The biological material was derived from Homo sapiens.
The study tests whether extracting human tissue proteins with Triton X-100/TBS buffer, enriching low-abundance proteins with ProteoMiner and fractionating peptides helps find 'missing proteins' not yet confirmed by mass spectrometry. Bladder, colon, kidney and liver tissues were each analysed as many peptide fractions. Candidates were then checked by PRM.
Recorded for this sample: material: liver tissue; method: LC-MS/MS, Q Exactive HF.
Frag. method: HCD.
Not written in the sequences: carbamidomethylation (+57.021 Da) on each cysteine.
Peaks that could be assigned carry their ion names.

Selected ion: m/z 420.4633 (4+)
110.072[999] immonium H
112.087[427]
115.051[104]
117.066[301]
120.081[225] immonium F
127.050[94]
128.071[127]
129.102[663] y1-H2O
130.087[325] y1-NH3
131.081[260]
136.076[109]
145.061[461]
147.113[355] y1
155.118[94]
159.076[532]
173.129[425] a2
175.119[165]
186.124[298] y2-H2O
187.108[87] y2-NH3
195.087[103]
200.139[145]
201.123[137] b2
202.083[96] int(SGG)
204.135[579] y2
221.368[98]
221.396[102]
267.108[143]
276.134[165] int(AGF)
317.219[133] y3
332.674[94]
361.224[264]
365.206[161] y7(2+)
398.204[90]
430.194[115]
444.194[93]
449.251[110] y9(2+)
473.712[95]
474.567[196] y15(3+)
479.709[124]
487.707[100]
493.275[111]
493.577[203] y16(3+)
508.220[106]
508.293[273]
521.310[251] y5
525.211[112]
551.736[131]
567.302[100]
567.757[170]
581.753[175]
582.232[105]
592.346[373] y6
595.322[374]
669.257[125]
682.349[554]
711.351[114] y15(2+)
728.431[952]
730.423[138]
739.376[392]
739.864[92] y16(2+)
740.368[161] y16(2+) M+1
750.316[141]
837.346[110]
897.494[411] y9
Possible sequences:
1. LSGGGSGHEPAHAGFIGK | near certain, 99%
Protein's organism: Homo sapiens
Precursor neutral mass: 1677.824 Da
Order taken from the database: L1-S2, G4-E9, P10-A11, G14-F15